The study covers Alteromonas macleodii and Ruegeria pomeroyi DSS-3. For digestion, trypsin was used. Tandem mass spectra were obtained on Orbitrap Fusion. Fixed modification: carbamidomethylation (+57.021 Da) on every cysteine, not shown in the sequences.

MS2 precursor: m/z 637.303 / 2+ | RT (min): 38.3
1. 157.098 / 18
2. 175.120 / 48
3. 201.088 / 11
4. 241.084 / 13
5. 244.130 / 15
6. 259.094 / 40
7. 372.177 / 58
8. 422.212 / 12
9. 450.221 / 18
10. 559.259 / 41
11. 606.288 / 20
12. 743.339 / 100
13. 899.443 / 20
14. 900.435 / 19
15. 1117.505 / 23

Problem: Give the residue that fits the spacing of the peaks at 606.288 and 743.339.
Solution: For a gap of 137.051, the match is histidine (H), with residue mass 137.059.

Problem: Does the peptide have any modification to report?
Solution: No reportable modification.

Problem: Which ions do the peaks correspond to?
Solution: [(157.10, "b2"), (175.12, "y1"), (244.13, "b3"), (372.18, "y6^2"), (450.22, "y8^2"), (559.26, "y10^2"), (606.29, "y5"), (743.34, "y6"), (899.44, "y8"), (1117.51, "y10")]

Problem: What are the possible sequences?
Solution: GVSMGVHESQSR
Estimated confidence: 0.99